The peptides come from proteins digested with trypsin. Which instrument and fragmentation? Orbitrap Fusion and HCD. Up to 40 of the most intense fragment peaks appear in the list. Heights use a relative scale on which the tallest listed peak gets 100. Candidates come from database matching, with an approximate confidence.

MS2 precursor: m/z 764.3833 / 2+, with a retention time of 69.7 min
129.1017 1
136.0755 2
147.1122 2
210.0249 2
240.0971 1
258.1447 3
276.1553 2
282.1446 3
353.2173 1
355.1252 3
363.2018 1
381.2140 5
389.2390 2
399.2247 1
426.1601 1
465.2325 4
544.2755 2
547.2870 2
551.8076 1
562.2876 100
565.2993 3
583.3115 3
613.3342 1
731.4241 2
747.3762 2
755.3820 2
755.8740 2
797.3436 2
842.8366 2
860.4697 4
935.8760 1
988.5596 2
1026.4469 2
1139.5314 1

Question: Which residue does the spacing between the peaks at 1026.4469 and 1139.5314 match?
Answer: Gap 113.0845: leucine or isoleucine (L/I), residue mass 113.0841.

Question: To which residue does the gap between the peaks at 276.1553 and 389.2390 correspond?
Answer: The gap comes to 113.0837. The residue that fits is leucine or isoleucine (L/I), residue mass 113.0841.

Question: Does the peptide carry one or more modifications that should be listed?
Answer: Modified: yes (cyclisation to pyroglutamate on the N-terminus).

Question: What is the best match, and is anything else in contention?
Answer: [Gln->pyro-Glu]-QQDANKETQLLEK
Estimated probability: 0.99

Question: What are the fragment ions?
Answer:
- 129.1017: y1-H2O+
- 147.1122: y1+
- 240.0971: b2+
- 258.1447: y2-H2O+
- 276.1553: y2+
- 355.1252: b3+
- 389.2390: y3+
- 426.1601: b4+
- 551.8076: y9++
- 731.4241: y6+
- 755.3820: parent-H2O++
- 755.8740: parent-NH3++
- 797.3436: b7+
- 860.4697: y7+
- 988.5596: y8+
- 1026.4469: b9+
- 1139.5314: b10+

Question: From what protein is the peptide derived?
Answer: MAP7 domain-containing protein 3 (MAP7D3, Q8IWC1), residues 82 to 94.

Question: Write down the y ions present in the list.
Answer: y1, y2, y3, y6, y7, y8 and y9.

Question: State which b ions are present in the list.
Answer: b2, b3, b4, b7, b9 and b10.

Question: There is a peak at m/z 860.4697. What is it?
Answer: Identity of m/z 860.4697: y7+ - the last 7 residues (ETQLLEK), charge 1+.